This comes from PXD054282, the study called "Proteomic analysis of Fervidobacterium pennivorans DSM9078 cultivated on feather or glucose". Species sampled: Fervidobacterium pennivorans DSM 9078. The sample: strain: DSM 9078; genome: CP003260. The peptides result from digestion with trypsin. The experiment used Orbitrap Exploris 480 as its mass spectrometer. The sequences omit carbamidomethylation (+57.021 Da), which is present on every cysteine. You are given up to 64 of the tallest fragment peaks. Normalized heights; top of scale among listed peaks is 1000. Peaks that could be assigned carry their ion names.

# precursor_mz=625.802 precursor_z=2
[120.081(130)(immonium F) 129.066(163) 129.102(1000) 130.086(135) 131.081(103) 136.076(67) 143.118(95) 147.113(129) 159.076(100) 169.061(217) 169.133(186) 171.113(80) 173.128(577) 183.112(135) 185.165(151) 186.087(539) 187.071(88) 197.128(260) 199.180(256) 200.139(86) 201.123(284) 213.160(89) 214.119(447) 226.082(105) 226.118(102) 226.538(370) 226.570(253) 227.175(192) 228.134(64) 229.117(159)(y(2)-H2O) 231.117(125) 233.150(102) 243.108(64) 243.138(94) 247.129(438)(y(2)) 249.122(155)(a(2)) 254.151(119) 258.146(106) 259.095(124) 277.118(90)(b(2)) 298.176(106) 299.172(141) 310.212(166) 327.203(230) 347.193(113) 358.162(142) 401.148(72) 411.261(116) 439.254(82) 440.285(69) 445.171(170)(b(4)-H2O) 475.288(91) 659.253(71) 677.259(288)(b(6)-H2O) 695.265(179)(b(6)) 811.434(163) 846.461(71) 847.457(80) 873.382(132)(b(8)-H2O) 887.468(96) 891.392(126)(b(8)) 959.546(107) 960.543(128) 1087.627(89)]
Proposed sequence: EFEGMTPVLID, 80%; alternatively none of these, 20%
Neutral mass: 1249.589 Da